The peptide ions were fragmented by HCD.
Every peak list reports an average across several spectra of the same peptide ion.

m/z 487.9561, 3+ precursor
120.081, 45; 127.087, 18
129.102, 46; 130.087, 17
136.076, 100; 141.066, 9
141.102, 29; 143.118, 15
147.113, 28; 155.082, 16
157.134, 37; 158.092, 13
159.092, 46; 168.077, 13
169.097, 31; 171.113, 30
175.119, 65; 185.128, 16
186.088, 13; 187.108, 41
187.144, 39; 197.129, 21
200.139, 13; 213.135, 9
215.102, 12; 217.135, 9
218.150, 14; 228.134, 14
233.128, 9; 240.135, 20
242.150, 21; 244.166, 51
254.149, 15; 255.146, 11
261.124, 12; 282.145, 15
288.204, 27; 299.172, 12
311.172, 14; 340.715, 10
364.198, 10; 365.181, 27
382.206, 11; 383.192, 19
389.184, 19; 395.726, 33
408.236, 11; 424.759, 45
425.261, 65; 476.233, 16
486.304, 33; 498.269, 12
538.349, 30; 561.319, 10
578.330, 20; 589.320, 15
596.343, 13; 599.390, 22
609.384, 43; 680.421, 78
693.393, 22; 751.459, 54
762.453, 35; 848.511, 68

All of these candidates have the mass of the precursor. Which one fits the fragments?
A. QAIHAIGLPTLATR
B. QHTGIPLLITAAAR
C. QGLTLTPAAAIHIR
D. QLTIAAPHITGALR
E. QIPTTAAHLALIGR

Chosen: C (QGLTLTPAAAIHIR). Matched b and y ions per candidate: 2 for A, 1 for B, 13 for C, 3 for D and 2 for E.

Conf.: 99%
Labelled peaks:
680.421 → y(6)
848.511 → y(8)
175.119 → y(1)
425.261 → y(3)
751.459 → y(7)
424.759 → y(8)++
609.384 → y(5)
538.349 → y(4)
288.204 → y(2)
693.393 → b(7)-H2O
240.135 → internal PAA
383.192 → b(4)-NH3
282.145 → b(3)-NH3
311.172 → internal PAAA
168.077 → b(2)-H2O
158.092 → a(2)
596.343 → b(6)-H2O
186.088 → b(2)
299.172 → b(3)
408.236 → y(3)-NH3
382.206 → b(4)-H2O
561.319 → internal PAAAIH
340.715 → y(6)++
213.135 → y(3)++